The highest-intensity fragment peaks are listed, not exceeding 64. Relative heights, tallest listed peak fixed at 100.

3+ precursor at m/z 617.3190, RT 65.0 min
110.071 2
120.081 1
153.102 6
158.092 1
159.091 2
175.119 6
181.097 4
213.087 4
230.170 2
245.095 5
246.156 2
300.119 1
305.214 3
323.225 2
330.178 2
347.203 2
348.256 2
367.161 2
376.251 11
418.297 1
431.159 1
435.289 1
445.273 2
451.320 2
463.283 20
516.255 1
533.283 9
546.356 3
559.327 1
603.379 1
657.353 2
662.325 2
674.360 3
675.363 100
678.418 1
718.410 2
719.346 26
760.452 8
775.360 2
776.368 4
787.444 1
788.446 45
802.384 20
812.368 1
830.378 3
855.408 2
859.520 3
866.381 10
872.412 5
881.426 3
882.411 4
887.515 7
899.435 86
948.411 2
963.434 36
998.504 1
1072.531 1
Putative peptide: (+304.21)-ASPDLVPM(+15.99)GEWTAR - near certain
Elemental formula: C75[13C]7H129N19[15N]2O25S | Precursor mass error: -0.7 ppm | Matched intensity: 88% | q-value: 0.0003 | Protein's organism: Rattus norvegicus | Residues the ladder does not order: P3-D4
Assigned peaks:
| m/z | ion |
|---|---|
| 175.119 | y1 |
| 246.156 | y2 |
| 347.203 | y3 |
| 533.283 | y4 |
| 662.325 | y5 |
| 719.346 | y6 |
| 866.381 | y7 |
| 963.434 | y8 |
| 376.251 | b1 |
| 463.283 | b2 |
| 675.363 | b4 |
| 788.446 | b5 |
| 887.515 | b6 |
| 158.092 | y1-NH3 |
| 330.178 | y3-NH3 |
| 516.255 | y4-NH3 |
| 802.384 | y7-CH4SO |
| 899.435 | y8-CH4SO |
| 998.504 | y9-CH4SO |
| 445.273 | b2-H2O |
| 657.353 | b4-H2O |
| 348.256 | a1 |
| 435.289 | a2 |
| 760.452 | a5 |
| 859.520 | a6 |
| 213.087 | int(PD) |
| 245.095 | int(PM(+15.99)) |
| 300.119 | int(SPD) |
| 431.159 | int(PM(+15.99)GE) |
| 159.091 | immonium W |
| 305.214 | intact tag |

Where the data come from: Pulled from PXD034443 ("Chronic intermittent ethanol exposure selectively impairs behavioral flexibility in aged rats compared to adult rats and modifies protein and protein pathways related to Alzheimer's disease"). The sample was taken from Rattus norvegicus. Digestion enzyme: trypsin. Data were collected on Q Exactive HF.